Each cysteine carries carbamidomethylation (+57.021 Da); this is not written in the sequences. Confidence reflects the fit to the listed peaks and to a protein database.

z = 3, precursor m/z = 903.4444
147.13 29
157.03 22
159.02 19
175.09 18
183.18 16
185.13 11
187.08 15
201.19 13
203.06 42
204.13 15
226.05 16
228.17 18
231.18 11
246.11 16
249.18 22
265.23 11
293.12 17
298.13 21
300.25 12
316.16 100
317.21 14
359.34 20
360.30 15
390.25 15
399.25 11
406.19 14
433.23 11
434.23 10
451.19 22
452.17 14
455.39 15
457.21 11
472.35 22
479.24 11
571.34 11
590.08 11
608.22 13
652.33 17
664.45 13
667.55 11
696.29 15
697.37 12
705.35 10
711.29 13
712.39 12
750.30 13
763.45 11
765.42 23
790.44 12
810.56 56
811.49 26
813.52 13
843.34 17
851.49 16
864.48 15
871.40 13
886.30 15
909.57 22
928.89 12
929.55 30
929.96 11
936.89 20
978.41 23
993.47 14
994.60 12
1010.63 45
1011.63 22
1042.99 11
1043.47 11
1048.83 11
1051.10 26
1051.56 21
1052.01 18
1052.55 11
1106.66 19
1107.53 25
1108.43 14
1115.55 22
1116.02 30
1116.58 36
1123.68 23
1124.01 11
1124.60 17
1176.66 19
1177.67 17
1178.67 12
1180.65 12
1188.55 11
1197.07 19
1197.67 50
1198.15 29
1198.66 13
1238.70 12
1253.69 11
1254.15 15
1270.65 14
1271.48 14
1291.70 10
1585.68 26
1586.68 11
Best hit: SDLYENEYDRNADLTVNSHLIVK - 0.99
Mods: none; Chemical formula: C117H182N32O42; Share of listed intensity explained: 40%; Bonds covered: 15 of 22; Protein: Protein SON (Son, Q9QX47); Protein positions: 1550-1572; Precursor neutral mass: 2707.311 Da
Explained peaks: y1 = 147.13 | a2 = 175.09 | b2 = 203.06 | y2-H2O = 228.17 | y2 = 246.11 | b3-H2O = 298.13 | b3 = 316.16 | y3 = 359.34 | a4 = 451.19 | y8++ or y4-NH3 = 455.39 | y4 = 472.35 | b4 = 479.24 | b5 = 608.22 | y14++ = 790.44 | y7 = 810.56 | y7 isotope = 811.49 | y8 = 909.57 | y16++ = 929.55 | y9 = 1010.63 | y9 isotope = 1011.63 | y18++ = 1051.10 | y10-NH3 or y19-H2O++ = 1106.66 | y19++ = 1115.55 | y10 = 1123.68 | y20++ = 1197.07 | y11 = 1238.70 | y21++ = 1253.69 | b13 = 1585.68 | b13 isotope = 1586.68

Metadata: Organism: Mus musculus. The study maps the nuclear interactome of the circadian transcription factor BMAL1 in mouse embryonic stem cells. Anti-FLAG immunoprecipitations from nuclear extracts of FLAG-BMAL1 expressing cells are compared with control immunoprecipitations from parental JM8 cells, in duplicate. Sample conditions: strain: embryonic stem cells; material: nuclear extract; genotype: FLAG-BMAL1 expressing; treatment: anti-FLAG immunoprecipitation; extract: anti-FLAG pull-down, on-bead tryptic digest. Digested with trypsin. Spectra were recorded on LTQ Orbitrap using HCD fragmentation. MS2 resolution: low (0.5 m/z tolerance).